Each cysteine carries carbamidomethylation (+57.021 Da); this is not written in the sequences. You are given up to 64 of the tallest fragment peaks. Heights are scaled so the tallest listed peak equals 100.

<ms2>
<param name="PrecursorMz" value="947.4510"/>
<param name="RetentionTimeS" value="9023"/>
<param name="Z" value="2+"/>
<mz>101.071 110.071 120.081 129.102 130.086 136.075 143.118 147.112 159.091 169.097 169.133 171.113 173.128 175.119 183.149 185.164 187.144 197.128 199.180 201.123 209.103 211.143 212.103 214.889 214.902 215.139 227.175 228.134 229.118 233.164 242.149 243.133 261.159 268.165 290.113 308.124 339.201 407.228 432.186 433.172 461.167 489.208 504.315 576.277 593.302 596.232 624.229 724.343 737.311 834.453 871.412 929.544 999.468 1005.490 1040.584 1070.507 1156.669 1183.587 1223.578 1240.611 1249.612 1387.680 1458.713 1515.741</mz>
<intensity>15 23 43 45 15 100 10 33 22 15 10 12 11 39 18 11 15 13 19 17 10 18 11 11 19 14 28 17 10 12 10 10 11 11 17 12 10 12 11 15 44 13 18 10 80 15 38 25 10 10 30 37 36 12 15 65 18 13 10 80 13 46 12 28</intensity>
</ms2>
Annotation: 136.075 immonium Y | 1240.611 y11 | 593.302 y5 | 1070.507 y9 | 1387.680 y12 | 120.081 immonium F | 175.119 y1 | 999.468 y8 | 871.412 y7 | 1515.741 y14 | 724.343 y6 | 290.113 b3-H2O | 101.071 immonium Q | 1183.587 y10 | 489.208 b6-H2O | 171.113 int. GL | 1458.713 y13 | 308.124 b3 | 143.118 int. GL-CO | 576.277 y5-NH3 | 242.149 int. GLA | 1223.578 y11-NH3
Leading candidate: GSYAGAFGLAQFMPSSFR
Reliability: 99%
Molecular formula: C87H124N22O24S
Calculated monoisotopic mass: 1892.8880 Da
Error: -0.3 ppm
Intensity explained: 49%
Precursor neutral mass: 1892.887 Da
Residues whose order the peaks leave open: G1-Y3, P14-F17

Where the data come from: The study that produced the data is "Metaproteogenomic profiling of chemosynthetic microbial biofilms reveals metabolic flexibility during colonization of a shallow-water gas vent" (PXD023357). Recorded for this sample: organism: microbial mat metagenome (Epsilon- and Gammaproteobacteria); material: filamentous microbial biofilm; setting: shallow-water marine gas vent, about 3 m depth; extract: total protein, Laemmli buffer and urea, in-gel trypsin digest; method: label-free nanoLC-MS/MS, C18, Q Exactive HF, data-dependent acquisition. The sample was digested using trypsin.